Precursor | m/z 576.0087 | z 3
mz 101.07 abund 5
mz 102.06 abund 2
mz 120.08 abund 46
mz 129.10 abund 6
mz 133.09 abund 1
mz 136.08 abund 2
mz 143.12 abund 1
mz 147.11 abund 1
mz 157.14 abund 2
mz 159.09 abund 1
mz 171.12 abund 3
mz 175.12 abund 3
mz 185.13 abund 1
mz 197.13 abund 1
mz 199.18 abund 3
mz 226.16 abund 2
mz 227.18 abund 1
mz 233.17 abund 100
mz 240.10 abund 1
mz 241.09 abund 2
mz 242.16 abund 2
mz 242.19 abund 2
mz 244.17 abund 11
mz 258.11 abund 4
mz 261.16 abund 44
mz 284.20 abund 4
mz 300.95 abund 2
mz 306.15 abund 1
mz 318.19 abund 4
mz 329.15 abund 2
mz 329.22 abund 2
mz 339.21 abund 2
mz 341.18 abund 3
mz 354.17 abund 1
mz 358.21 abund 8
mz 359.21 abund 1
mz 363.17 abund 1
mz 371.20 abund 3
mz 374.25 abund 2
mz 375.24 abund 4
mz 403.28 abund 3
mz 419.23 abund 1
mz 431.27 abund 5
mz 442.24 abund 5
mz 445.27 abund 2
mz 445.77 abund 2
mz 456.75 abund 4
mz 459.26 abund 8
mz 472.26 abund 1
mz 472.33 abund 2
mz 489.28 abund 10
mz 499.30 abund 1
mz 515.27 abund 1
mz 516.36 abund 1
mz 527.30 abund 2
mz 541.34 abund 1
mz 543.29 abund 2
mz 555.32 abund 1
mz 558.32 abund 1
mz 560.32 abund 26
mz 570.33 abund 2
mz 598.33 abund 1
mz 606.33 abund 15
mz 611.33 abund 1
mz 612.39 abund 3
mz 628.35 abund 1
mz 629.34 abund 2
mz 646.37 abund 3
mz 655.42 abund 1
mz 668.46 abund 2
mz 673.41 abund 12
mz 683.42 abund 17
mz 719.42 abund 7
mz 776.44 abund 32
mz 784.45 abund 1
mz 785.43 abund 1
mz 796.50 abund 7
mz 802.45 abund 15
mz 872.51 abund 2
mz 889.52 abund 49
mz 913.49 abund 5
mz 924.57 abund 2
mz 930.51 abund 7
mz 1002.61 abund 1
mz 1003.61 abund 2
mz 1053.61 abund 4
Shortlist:
  LKLN(deam)AAAIQEIANSLR: 0.95
Mods: deamidation on N4; Molecular formula: C75H132N22O24; Share of listed intensity explained: 28%; Observed mass: 1725.004 Da; Residues whose order the peaks leave open: L1-K2, L3-A5, S14-L15
Assigned peaks:
175.12	y1
375.24	y3
489.28	y4
560.32	y5
673.41	y6
802.45	y7
930.51	y8
242.19	b2
541.34	b5
683.42	b7
796.50	b8
924.57	b9
1053.61	b10
527.30	b10 2+
358.21	y3-NH3
472.26	y4-NH3
543.29	y5-NH3
784.45	y7-H2O
785.43	y7-NH3
913.49	y8-NH3
456.75	y8-H2O 2+
655.42	a7
570.33	p-NH3 3+
258.11	N(deam)AA internal
329.15	N(deam)AAA internal
371.20	IQE internal
442.24	AIQE internal
101.07	Q immonium
102.06	E immonium

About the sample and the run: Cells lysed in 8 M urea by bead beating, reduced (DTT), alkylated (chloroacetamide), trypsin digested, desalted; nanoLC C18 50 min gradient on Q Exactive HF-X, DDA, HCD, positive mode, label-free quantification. Sample conditions: material: bacterial cells; medium: meat simulation medium; time: exponential growth phase. The peptides come from proteins digested with trypsin. The fragmentation method was HCD, and the measurements were made on Q Exactive HF-X.